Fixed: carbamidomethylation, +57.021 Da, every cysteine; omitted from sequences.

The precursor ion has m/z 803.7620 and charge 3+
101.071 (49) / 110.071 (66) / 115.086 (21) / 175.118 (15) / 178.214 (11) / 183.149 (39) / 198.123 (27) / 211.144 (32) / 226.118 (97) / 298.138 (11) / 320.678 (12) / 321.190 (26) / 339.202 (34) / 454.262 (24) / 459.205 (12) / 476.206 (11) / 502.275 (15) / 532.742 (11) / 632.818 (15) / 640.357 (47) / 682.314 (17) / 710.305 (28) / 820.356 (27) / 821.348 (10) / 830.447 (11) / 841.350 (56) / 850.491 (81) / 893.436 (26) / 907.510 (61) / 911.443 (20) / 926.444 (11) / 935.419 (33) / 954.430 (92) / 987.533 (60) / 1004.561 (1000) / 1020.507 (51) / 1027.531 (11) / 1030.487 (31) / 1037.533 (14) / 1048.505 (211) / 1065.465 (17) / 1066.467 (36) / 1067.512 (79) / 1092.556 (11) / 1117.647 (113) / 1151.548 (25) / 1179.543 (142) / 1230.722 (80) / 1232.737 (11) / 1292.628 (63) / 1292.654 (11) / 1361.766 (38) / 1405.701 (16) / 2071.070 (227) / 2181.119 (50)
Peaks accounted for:
- Q immonium, 101.071
- H immonium, 110.071
- y(1), 175.118
- a(2), 183.149
- internal-PQ-28, 198.123
- b(2), 211.144
- internal-PQ, 226.118
- internal-PAE, 298.138
- y(5)^2, 320.678
- b(3)-18, 321.190
- b(3), 339.202
- y(8)^2, 454.262
- internal-PGPLH, 502.275
- y(5), 640.357
- y(7), 850.491
- b(9)-18, 893.436
- y(8), 907.510
- b(9), 911.443
- y(9), 1004.561
- a(10), 1020.507
- y(19)-17^2, 1027.531
- b(10)-18, 1030.487
- b(10), 1048.505
- y(10), 1117.647
- a(11), 1151.548
- b(11), 1179.543
- y(11), 1230.722
- b(12), 1292.628
- y(12), 1361.766
- b(13), 1405.701
- y(19), 2071.070
- y(20)-18, 2181.119
Proposed sequence: LPQPAESSTHMLLPGPLHSLQR
Confidence: confident, 99%
Modified residues: none
Molecular formula: C106H173N31O31S
Calculated monoisotopic mass: 2408.2634 Da
Mass error: +0.3 ppm
Explained intensity: 82%
Bonds covered: 11 of 21
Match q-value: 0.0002
Measured neutral mass: 2408.264 Da
Residues whose order the peaks leave open: L1-P2, P4-T9, P16-L17, H18-Q21

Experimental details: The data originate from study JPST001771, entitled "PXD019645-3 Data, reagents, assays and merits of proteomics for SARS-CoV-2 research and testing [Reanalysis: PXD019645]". Recorded for this sample: material: cells. The proteins had been digested by trypsin. Acquired on Orbitrap Fusion Lumos.